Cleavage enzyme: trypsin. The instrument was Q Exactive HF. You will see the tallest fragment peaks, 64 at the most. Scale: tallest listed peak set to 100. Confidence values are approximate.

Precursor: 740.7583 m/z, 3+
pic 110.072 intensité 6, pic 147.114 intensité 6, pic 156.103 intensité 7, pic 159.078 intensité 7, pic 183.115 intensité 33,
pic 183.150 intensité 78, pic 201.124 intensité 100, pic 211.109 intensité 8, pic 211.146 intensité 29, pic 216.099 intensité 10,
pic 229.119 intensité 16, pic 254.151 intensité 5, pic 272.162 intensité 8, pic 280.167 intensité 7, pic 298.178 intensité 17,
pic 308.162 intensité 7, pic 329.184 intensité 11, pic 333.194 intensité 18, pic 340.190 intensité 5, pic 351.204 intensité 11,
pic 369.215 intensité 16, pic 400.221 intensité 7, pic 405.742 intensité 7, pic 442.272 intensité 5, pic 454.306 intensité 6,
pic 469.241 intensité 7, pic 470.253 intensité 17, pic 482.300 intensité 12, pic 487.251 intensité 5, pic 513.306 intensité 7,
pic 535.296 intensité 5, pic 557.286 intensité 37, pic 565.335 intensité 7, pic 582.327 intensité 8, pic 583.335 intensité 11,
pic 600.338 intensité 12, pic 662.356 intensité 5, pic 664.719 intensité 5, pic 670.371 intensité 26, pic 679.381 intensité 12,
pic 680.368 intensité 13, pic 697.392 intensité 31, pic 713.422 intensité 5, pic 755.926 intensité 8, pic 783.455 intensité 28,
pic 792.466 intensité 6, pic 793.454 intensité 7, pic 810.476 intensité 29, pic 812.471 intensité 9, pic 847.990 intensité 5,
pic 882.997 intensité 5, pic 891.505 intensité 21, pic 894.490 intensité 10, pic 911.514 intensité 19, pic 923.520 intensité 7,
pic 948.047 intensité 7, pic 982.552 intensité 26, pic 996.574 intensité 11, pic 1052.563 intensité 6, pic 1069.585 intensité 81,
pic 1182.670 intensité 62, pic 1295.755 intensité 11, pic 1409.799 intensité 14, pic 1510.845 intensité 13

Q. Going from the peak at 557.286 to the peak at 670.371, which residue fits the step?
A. They sit 113.085 apart, and that matches leucine or isoleucine (L/I) (residue mass 113.084).

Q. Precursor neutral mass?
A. 2219.253 Da, which is the difference m/z − 1.00728 multiplied by 3.

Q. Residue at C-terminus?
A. The residue is lysine (K).

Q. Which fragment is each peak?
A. y1 +K 147.114 | y2 +W 333.194 | y3 +H 470.253 | y4 +S 557.286 | y5 +I 670.371 | y6 +L 783.455 | y7 +Q 911.514 | y8 +A 982.552 | y9 +S 1069.585 | y9++ 535.296 | y10 +L 1182.670 | y11 +I 1295.755 | y12 +N 1409.799 | y13 +T 1510.845 | y13++ 755.926 | y14++ +L 812.471 | y15++ +A 847.990 | y16++ +S 891.505 | y17++ +L 948.047 | y18++ +P 996.574 | y18+++ 664.719 | b2 +EV 229.119 | y7-NH3 894.490 | y9-NH3 1052.563 | y16-NH3++ 882.997 | b2-H2O 211.109 | b3-H2O 308.162 | b8-H2O 793.454 | a2 201.124 | a3 298.178 | int. SA 159.078 | int. PL-CO 183.150 | int. PL 211.146 | int. TN 216.099 | int. LSA-H2O 254.151 | int. LSA 272.162 | int. LTN 329.184 | int. PLSA 369.215 | int. ALTN 400.221 | int. PLSAL 482.300 | imm(H) 110.072

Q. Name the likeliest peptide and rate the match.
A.
#1 EVPLSALTNILSAQLISHWK - firm